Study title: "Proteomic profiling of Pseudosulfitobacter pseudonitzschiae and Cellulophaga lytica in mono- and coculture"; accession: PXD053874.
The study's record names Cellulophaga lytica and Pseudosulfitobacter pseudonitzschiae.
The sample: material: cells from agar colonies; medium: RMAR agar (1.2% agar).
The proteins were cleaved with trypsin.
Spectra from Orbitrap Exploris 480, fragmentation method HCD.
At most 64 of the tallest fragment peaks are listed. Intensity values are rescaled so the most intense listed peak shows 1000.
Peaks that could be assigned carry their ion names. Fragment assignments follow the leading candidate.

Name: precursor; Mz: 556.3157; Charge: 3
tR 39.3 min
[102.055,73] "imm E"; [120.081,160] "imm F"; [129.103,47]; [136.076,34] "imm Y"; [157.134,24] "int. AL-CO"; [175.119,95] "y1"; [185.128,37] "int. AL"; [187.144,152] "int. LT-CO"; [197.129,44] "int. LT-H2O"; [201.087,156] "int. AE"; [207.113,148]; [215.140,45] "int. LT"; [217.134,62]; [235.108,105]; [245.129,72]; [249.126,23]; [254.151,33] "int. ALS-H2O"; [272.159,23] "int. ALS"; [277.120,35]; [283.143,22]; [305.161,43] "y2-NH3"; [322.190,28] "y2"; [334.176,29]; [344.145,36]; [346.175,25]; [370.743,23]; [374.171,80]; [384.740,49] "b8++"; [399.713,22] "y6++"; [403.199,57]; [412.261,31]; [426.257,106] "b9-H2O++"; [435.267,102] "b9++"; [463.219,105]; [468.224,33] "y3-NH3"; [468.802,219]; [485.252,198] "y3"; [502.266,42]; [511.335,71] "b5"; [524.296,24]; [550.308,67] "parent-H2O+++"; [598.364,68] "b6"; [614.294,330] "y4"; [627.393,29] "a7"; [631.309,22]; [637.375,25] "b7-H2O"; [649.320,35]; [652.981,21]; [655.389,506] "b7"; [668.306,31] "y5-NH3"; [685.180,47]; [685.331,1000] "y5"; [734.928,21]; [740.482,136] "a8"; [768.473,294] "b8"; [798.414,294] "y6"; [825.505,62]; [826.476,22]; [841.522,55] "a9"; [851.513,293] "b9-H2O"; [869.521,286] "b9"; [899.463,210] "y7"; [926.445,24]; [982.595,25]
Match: ARVALSGLTIAEYFR, probability 0.99
Modified residues: none
Chemical formula: C76H123N21O21
Monoisotopic mass: 1665.9202 Da
Precursor mass error: +3.0 ppm
Matched intensity: 78%
Cleavages seen: 10 of 14
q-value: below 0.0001
Source protein: ATP synthase subunit beta (atpD, F0RER9)
Location: 251-265
Order not shown by the fragments: A1-L5